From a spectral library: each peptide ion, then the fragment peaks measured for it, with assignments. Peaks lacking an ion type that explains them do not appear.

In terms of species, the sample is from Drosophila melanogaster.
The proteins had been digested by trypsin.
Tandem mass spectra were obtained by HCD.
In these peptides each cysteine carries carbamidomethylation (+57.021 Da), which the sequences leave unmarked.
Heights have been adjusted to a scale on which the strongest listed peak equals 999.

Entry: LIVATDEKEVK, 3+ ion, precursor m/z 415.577
129.103  198 [y1-H2O]
130.087  101 [y1-NH3]
147.113  178 [y1]
199.181  999 [a2]
227.176  228 [b2]
246.182  175 [y2]
357.213  41 [y3-H2O]
369.178  36 [int. EKE-H2O]
375.225  39 [y3]
387.189  29 [int. EKE]
424.723  86 [y7 2+]
451.236  46 [y8-H2O 2+]
460.241  83 [y8 2+]
500.772  34 [y9-H2O 2+]
503.320  55 [y4]
509.777  67 [y9 2+]
632.363  96 [y5]
747.391  139 [y6]
848.439  323 [y7]
901.465  37 [y8-H2O]
919.477  292 [y8]
Certainty: confident, 99%

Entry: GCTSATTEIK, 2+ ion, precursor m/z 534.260
102.056  80 [Imm-E]
129.103  463 [y1-H2O]
130.087  219 [y1-NH3]
147.114  484 [y1]
190.065  189 [a2]
218.060  495 [b2]
260.198  339 [y2]
389.241  76 [y3]
416.727  93 [y8-H2O 2+]
490.291  174 [y4]
591.338  312 [y5]
662.376  377 [y6]
731.398  94 [y7-H2O]
749.408  799 [y7]
832.450  87 [y8-H2O]
850.455  999 [y8]
Certainty: confident, 99%